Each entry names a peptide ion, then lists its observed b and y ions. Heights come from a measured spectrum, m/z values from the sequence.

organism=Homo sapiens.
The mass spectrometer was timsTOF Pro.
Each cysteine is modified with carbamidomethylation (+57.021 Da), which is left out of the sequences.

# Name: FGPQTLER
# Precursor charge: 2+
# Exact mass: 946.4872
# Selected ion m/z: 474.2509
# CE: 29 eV
| mz | I(rel) | ion |
| ----- | ----- | ----- |
| 417.246 | 21 | y3 |
| 518.293 | 50 | y4 |
| 646.352 | 100 | y5 |
| 743.405 | 20 | y6 |
| 800.426 | 16 | y7 |

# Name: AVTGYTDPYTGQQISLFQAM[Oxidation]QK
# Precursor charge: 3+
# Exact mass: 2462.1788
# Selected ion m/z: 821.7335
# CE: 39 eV
| mz | I(rel) | ion |
| ----- | ----- | ----- |
| 275.171 | 47 | y2 |
| 329.182 | 71 | b4 |
| 422.207 | 23 | y3 |
| 484.747 | 54 | y8^2+ |
| 492.245 | 88 | b5 |
| 493.244 | 47 | y4 |
| 593.293 | 42 | b6 |
| 605.318 | 64 | y10^2+ |
| 621.302 | 82 | y5 |
| 697.858 | 77 | y12^2+ |
| 708.320 | 6 | b7 |
| 748.382 | 46 | y13^2+ |
| 768.371 | 100 | y6 |
| 805.373 | 12 | b8 |
| 878.440 | 32 | y15^2+ |
| 881.455 | 34 | y7 |
| 968.436 | 25 | b9 |
| 968.487 | 64 | y8 |
| 986.478 | 46 | y17^2+ |
| 1069.484 | 31 | b10 |
| 1081.571 | 10 | y9 |
| 1209.630 | 39 | y10 |

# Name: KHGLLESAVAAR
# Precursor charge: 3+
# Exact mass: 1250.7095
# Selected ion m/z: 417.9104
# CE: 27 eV
| mz | I(rel) | ion |
| ----- | ----- | ----- |
| 266.161 | 10 | b2 |
| 317.193 | 26 | y3 |
| 323.183 | 25 | b3 |
| 416.262 | 26 | y4 |
| 436.267 | 27 | b4 |
| 487.299 | 16 | y5 |
| 549.351 | 24 | b5 |
| 562.315 | 25 | y11^2+ |
| 574.331 | 100 | y6 |
| 678.393 | 22 | b6 |
| 703.373 | 20 | y7 |
| 765.425 | 12 | b7 |
| 816.457 | 22 | y8 |
| 836.462 | 24 | b8 |

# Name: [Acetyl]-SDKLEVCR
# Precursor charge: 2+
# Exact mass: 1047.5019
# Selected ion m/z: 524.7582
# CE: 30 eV
| mz | I(rel) | ion |
| ----- | ----- | ----- |
| 373.172 | 44 | b3 |
| 434.218 | 100 | y3 |
| 563.261 | 68 | y4 |
| 615.298 | 60 | b5 |
| 676.345 | 53 | y5 |
| 714.367 | 55 | b6 |
| 874.398 | 48 | b7 |

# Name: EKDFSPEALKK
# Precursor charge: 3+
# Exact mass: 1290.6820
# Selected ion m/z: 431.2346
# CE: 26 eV
| mz | I(rel) | ion |
| ----- | ----- | ----- |
| 258.145 | 56 | b2 |
| 343.216 | 61 | y6^2+ |
| 373.172 | 85 | b3 |
| 386.732 | 73 | y7^2+ |
| 388.292 | 57 | y3 |
| 459.329 | 45 | y4 |
| 520.240 | 71 | b4 |
| 588.372 | 75 | y5 |
| 607.272 | 45 | b5 |
| 685.424 | 100 | y6 |
| 704.325 | 43 | b6 |
| 772.456 | 32 | y7 |
| 833.368 | 40 | b7 |

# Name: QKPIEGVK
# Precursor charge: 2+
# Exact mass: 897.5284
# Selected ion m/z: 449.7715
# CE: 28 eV
| mz | I(rel) | ion |
| ----- | ----- | ----- |
| 303.203 | 71 | y3 |
| 432.245 | 30 | y4 |
| 545.329 | 41 | y5 |
| 642.382 | 100 | y6 |
| 770.477 | 39 | y7 |

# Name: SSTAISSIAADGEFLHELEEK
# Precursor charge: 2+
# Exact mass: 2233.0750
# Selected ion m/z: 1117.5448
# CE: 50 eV
| mz | I(rel) | ion |
| ----- | ----- | ----- |
| 347.156 | 84 | b4 |
| 460.240 | 86 | b5 |
| 518.282 | 80 | y4 |
| 547.272 | 90 | b6 |
| 634.304 | 49 | b7 |
| 647.325 | 90 | y5 |
| 747.388 | 97 | b8 |
| 784.384 | 83 | y6 |
| 818.425 | 31 | b9 |
| 897.468 | 70 | y7 |
| 1173.579 | 100 | y9 |
| 1190.554 | 49 | b13 |
| 1230.600 | 36 | y10 |
| 1345.627 | 47 | y11 |
| 1416.664 | 75 | y12 |
| 1487.701 | 59 | y13 |

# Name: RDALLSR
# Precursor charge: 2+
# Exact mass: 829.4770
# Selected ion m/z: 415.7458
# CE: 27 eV
| mz | I(rel) | ion |
| ----- | ----- | ----- |
| 272.135 | 47 | b2 |
| 343.172 | 93 | b3 |
| 375.235 | 67 | y3 |
| 456.257 | 44 | b4 |
| 488.319 | 50 | y4 |
| 559.356 | 38 | y5 |
| 569.341 | 100 | b5 |
| 656.373 | 74 | b6 |
| 674.383 | 57 | y6 |

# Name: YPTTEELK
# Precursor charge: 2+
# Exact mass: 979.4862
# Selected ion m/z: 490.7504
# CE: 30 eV
| mz | I(rel) | ion |
| ----- | ----- | ----- |
| 260.197 | 69 | y2 |
| 389.239 | 64 | y3 |
| 518.282 | 80 | y4 |
| 619.330 | 56 | y5 |
| 720.377 | 100 | y6 |
| 721.304 | 49 | b6 |
| 817.430 | 48 | y7 |
| 834.388 | 56 | b7 |

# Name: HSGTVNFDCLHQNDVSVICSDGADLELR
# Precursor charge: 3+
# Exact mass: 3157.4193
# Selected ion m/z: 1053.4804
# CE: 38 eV
| mz | I(rel) | ion |
| ----- | ----- | ----- |
| 417.246 | 43 | y3 |
| 482.236 | 62 | b5 |
| 530.330 | 43 | y4 |
| 698.807 | 76 | b12^2+ |
| 716.394 | 39 | y6 |
| 773.415 | 29 | y7 |
| 813.342 | 100 | b14^2+ |
| 862.876 | 44 | b15^2+ |
| 1135.505 | 54 | y10 |
| 1208.547 | 34 | y21^2+ |
| 1248.589 | 42 | y11 |
| 1315.056 | 58 | b24^2+ |
| 1347.657 | 34 | y12 |

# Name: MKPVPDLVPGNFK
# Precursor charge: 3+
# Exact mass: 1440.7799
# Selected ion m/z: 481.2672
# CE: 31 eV
| mz | I(rel) | ion |
| ----- | ----- | ----- |
| 294.181 | 30 | y2 |
| 408.224 | 27 | y3 |
| 456.264 | 25 | b4 |
| 465.246 | 16 | y4 |
| 553.317 | 14 | b5 |
| 562.298 | 100 | y5 |
| 661.367 | 14 | y6 |
| 668.344 | 41 | b6 |
| 774.451 | 15 | y7 |
| 781.428 | 13 | b7 |

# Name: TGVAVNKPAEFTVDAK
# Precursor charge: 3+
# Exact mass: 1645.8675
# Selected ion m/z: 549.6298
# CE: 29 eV
| mz | I(rel) | ion |
| ----- | ----- | ----- |
| 218.150 | 11 | y2 |
| 258.145 | 9 | b3 |
| 329.182 | 4 | b4 |
| 333.177 | 8 | y3 |
| 384.224 | 2 | b8^2+ |
| 405.206 | 3 | y7^2+ |
| 428.250 | 7 | b5 |
| 432.245 | 9 | y4 |
| 484.264 | 7 | b10^2+ |
| 489.251 | 11 | y9^2+ |
| 533.293 | 21 | y5 |
| 542.293 | 3 | b6 |
| 553.298 | 16 | y10^2+ |
| 557.798 | 2 | b11^2+ |
| 610.320 | 19 | y11^2+ |
| 659.854 | 26 | y12^2+ |
| 670.388 | 2 | b7 |
| 680.361 | 23 | y6 |
| 695.372 | 41 | y13^2+ |
| 744.906 | 16 | y14^2+ |
| 767.441 | 4 | b8 |
| 773.417 | 17 | y15^2+ |
| 809.404 | 13 | y7 |
| 838.478 | 1 | b9 |
| 880.441 | 10 | y8 |
| 967.521 | 3 | b10 |
| 977.494 | 100 | y9 |
| 1105.589 | 5 | y10 |
| 1114.589 | 3 | b11 |
| 1215.637 | 4 | b12 |
| 1219.632 | 5 | y11 |
| 1318.700 | 2 | y12 |

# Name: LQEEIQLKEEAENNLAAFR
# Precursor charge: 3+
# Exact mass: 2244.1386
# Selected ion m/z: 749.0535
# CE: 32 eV
| mz | I(rel) | ion |
| ----- | ----- | ----- |
| 242.150 | 27 | b2 |
| 322.187 | 9 | y2 |
| 346.198 | 11 | y6^2+ |
| 371.193 | 33 | b3 |
| 393.224 | 26 | y3 |
| 403.219 | 4 | y7^2+ |
| 464.262 | 62 | y4 |
| 467.741 | 7 | y8^2+ |
| 500.235 | 29 | b4 |
| 503.259 | 13 | y9^2+ |
| 556.303 | 9 | b9^2+ |
| 567.781 | 11 | y10^2+ |
| 577.346 | 15 | y5 |
| 613.319 | 34 | b5 |
| 620.825 | 12 | b10^2+ |
| 632.302 | 13 | y11^2+ |
| 656.343 | 19 | b11^2+ |
| 691.389 | 35 | y6 |
| 696.349 | 19 | y12^2+ |
| 720.865 | 12 | b12^2+ |
| 741.378 | 11 | b6 |
| 752.891 | 9 | y13^2+ |
| 777.886 | 14 | b13^2+ |
| 805.432 | 62 | y7 |
| 816.921 | 43 | y14^2+ |
| 834.907 | 7 | b14^2+ |
| 854.462 | 55 | b7 |
| 873.463 | 31 | y15^2+ |
| 891.449 | 4 | b15^2+ |
| 926.968 | 4 | b16^2+ |
| 934.474 | 23 | y8 |
| 937.984 | 41 | y16^2+ |
| 962.487 | 13 | b17^2+ |
| 982.557 | 4 | b8 |
| 1002.505 | 100 | y17^2+ |
| 1005.511 | 21 | y9 |
| 1036.021 | 7 | b18^2+ |
| 1066.535 | 29 | y18^2+ |
| 1111.599 | 10 | b9 |
| 1134.554 | 16 | y10 |
| 1240.642 | 2 | b10 |
| 1263.596 | 11 | y11 |
| 1311.679 | 14 | b11 |
| 1391.691 | 1 | y12 |
| 1440.722 | 1 | b12 |
| 1504.775 | 6 | y13 |

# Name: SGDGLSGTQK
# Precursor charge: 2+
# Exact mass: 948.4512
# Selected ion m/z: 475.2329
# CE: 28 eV
| mz | I(rel) | ion |
| ----- | ----- | ----- |
| 317.109 | 51 | b4 |
| 520.273 | 100 | y5 |
| 633.357 | 50 | y6 |
| 675.294 | 22 | b8 |
| 690.378 | 32 | y7 |
| 805.405 | 48 | y8 |
| 862.427 | 43 | y9 |